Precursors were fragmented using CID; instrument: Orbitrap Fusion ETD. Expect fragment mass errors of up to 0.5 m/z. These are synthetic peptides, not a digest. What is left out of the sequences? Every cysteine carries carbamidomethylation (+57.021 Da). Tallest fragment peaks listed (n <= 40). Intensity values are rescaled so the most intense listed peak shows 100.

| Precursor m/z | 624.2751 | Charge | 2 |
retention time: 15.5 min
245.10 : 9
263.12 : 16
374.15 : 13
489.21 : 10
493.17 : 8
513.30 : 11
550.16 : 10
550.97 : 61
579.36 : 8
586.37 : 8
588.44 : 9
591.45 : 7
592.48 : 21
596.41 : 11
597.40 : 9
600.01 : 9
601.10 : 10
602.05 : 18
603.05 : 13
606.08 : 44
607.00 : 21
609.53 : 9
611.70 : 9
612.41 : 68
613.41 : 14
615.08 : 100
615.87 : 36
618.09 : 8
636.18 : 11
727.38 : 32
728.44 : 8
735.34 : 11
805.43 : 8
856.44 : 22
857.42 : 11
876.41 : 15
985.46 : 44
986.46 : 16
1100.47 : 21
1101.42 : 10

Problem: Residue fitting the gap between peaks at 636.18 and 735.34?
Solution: The distance between the peaks is 99.16, which fits the residue mass of valine (V), 99.07.

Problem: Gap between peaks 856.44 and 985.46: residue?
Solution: Here the gap is 129.02, a match for glutamate (E) with its residue mass of 129.04.

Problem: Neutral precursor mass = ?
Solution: First m/z − 1.00728, then × 2: 1246.536 Da.

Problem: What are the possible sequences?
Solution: RPSTAVDEEDE
Probability: 99%
Alternatives: none found

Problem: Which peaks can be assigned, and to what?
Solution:
* 263.12 = y2
* 636.18 = y5
* 735.34 = y6
* 513.30 = b5
* 612.41 = b6
* 727.38 = b7
* 856.44 = b8
* 985.46 = b9
* 493.17 = b9++
* 1100.47 = b10
* 550.97 = b10++
* 245.10 = y2-H2O
* 374.15 = y3-H2O
* 618.09 = y5-H2O
* 615.08 = p-H2O++
* 613.41 = b6 M+1
* 728.44 = b7 M+1
* 857.42 = b8 M+1
* 986.46 = b9 M+1
* 1101.42 = b10 M+1

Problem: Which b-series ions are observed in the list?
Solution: b5, b6, b7, b8, b9 and b10.

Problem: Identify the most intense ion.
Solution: m/z 615.08: p-H2O++, the whole peptide after loss of water.

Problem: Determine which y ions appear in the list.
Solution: y2, y5 and y6.

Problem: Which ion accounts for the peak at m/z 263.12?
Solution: m/z 263.12 = y2; the last 2 residues (DE), charge 1+.